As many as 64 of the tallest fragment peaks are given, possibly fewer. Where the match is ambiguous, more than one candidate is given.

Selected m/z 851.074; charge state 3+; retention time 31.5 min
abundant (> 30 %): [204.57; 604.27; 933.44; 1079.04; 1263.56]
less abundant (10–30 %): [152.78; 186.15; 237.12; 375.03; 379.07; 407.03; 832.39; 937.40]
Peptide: AEIYKDDLGEEIEITDIPDNMK
Probability correct: 60%
Observed mass: 2550.200 Da
Fragment assignments: y5 = 604.27, y7 = 832.39, y8 = 933.44, b11 = 1263.56

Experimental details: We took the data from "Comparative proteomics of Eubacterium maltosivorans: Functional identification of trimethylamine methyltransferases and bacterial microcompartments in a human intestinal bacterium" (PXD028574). The sample originates from Eubacterium maltosivorans. The digest was prepared with trypsin. Note that the data were acquired on Orbitrap Exploris 480 with HCD fragmentation.